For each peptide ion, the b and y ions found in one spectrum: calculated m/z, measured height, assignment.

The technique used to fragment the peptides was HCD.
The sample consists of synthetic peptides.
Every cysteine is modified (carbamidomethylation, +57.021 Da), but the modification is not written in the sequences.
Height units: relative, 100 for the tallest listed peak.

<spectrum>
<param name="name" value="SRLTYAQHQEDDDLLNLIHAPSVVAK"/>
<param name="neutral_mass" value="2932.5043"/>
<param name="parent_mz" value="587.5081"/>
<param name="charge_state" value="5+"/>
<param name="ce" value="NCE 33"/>
<mz>147.113 159.113 218.150 311.171 317.218 404.737 458.272 461.279 479.249 482.220 543.278 574.843 600.372 607.799 621.336 631.385 665.313 671.409 692.373 722.826 780.340 808.468 820.431 957.490</mz>
<int>79 7 31 10 22 40 14 14 13 8 33 27 55 20 18 15 13 33 17 21 100 57 42 24</int>
<annotation>"y1" "y3^2" "y2" "b5^2" "y3" "y8^2" "b4" "y9^2" "b8^2" "b12^3" "b9^2" "y11^2" "y6" "b10^2" "b5" "y12^2" "b11^2" "y7" "b6" "b12^2" "b13^2" "y8" "b7" "b8"</annotation>
</spectrum>

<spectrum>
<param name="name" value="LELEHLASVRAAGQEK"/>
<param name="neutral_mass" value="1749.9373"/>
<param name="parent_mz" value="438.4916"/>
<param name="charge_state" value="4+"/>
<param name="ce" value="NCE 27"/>
<mz>147.113 243.134 276.155 311.663 356.218 368.205 377.216 403.724 407.231 422.902 429.743 461.235 465.916 473.259 485.261 492.604 496.774 503.611 508.778 532.273 535.618 546.625 565.320 603.310 622.320 633.849 674.373 698.371 735.404 738.402 754.913 759.411 945.511 1016.548 1129.632</mz>
<int>7 24 2 2 1 1 1 1 1 48 1 2 12 10 1 1 1 100 41 1 1 89 35 2 5 32 1 15 1 2 1 1 1 2 1</int>
<annotation>"y1" "b2" "y2" "b5^2" "b3" "b6^2" "y11^3" "b7^2" "b11^3" "y12^3" "y8^2" "y4" "y13^3" "y9^2" "b4" "b14^3" "b9^2" "y14^3" "y10^2" "y5" "b15^3" "y15^3" "y11^2" "y6" "b5" "y12^2" "b13^2" "y13^2" "b6" "b14^2" "y14^2" "y7" "y9" "y10" "y11"</annotation>
</spectrum>

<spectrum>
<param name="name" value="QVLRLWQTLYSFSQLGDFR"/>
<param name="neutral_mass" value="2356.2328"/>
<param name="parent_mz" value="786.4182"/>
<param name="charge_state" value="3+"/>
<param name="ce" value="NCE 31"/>
<mz>175.119 228.134 249.163 322.187 341.218 368.193 398.745 411.709 437.214 462.774 494.236 497.319 513.298 569.840 607.320 610.291 610.404 651.372 694.888 717.357 735.378 796.483 822.410 924.541 932.509 969.479 1009.018 1025.589 1056.511 1065.560 1115.094 1138.673 1219.574 1301.736 1332.658 1388.769 1433.706</mz>
<int>10 10 4 100 2 1 3 1 8 14 47 5 43 8 38 2 8 4 4 3 28 17 77 19 1 41 1 25 74 7 1 29 64 11 6 4 5</int>
<annotation>"y1" "b2" "b4^2" "y2" "b3" "y6^2" "b6^2" "y7^2" "y3" "b7^2" "y4" "b4" "b8^2" "b9^2" "y5" "y10^2" "b5" "b10^2" "b11^2" "y12^2" "y6" "b6" "y7" "b7" "b15^2" "y8" "y16^2" "b8" "y9" "y17^2" "y18^2" "b9" "y10" "b10" "y11" "b11" "y12"</annotation>
</spectrum>

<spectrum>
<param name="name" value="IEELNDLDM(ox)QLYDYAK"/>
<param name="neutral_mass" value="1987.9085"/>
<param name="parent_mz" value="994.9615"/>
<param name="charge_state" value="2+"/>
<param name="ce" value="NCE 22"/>
<mz>147.113 218.150 243.134 372.177 381.213 485.261 496.240 599.304 638.300 659.304 714.330 752.835 772.388 809.377 827.415 873.898 900.446 938.419 942.441 1047.482 1089.477 1162.509 1217.535 1275.593 1330.620 1390.620 1493.683 1504.662 1608.710 1617.746 1746.789 1771.773 1842.810</mz>
<int>31 55 60 100 47 45 87 27 1 80 42 10 30 31 26 53 22 13 18 28 9 82 12 34 18 41 12 56 8 16 8 6 4</int>
<annotation>"y1" "y2" "b2" "b3" "y3" "b4" "y4" "b5" "y10^2" "y5" "b6" "y12^2" "y6" "y13^2" "b7" "y14^2" "y7" "y15^2" "b8" "y8" "b9" "y9" "b10" "y10" "b11" "y11" "b12" "y12" "b13" "y13" "y14" "b14" "b15"</annotation>
</spectrum>

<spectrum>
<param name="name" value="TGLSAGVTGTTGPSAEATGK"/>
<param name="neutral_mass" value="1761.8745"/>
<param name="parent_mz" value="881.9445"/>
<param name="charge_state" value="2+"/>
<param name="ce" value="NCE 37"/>
<mz>147.113 159.076 204.134 272.160 305.182 359.193 376.219 430.230 487.251 505.262 576.299 586.320 663.331 760.384 817.405 918.453 1019.500 1076.522 1177.570 1258.627 1276.638 1333.659 1404.697 1491.729</mz>
<int>14 65 45 41 61 20 67 11 37 58 40 11 11 77 100 61 24 58 79 3 10 28 8 5</int>
<annotation>"y1" "b2" "y2" "b3" "y3" "b4" "y4" "b5" "b6" "y5" "y6" "b7" "y7" "y8" "y9" "y10" "y11" "y12" "y13" "b15" "y14" "y15" "y16" "y17"</annotation>
</spectrum>

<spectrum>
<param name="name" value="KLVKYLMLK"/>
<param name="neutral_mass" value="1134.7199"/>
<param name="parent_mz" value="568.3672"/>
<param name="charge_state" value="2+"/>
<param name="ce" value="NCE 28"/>
<mz>147.113 242.186 260.197 341.255 391.237 438.772 447.778 469.350 495.314 504.320 504.321 632.413 667.385 745.497 795.480 876.538 894.548 989.622 1007.632</mz>
<int>52 21 23 17 15 3 7 7 6 33 33 4 33 8 51 34 100 43 65</int>
<annotation>"y1" "b2" "y2" "b3" "y3" "b7^2" "y7^2" "b4" "b8^2" "y8^2" "y4" "b5" "y5" "b6" "y6" "b7" "y7" "b8" "y8"</annotation>
</spectrum>